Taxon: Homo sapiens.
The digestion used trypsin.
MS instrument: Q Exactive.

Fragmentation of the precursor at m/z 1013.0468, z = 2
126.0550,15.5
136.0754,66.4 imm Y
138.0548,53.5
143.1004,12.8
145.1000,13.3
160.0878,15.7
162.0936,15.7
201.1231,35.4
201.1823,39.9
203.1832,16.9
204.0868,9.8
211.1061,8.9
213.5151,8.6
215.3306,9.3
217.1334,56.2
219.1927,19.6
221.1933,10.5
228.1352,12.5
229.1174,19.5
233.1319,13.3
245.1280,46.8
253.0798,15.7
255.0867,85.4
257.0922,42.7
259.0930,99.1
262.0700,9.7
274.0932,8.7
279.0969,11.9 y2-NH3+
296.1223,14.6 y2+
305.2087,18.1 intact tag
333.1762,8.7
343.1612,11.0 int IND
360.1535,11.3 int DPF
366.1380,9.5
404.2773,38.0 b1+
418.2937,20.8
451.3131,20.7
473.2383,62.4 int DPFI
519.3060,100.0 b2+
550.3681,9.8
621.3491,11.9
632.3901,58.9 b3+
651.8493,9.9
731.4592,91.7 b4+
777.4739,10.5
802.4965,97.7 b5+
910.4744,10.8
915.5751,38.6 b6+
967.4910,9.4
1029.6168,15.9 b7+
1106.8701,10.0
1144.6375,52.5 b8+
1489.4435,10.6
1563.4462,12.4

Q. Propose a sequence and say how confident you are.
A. (itraq8)-VDIVAINDPFIDLNY
Reliability: 99%

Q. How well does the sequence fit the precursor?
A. Referenced to the computed m/z of 1013.0459, the error is +0.9 ppm.

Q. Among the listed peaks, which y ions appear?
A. y2.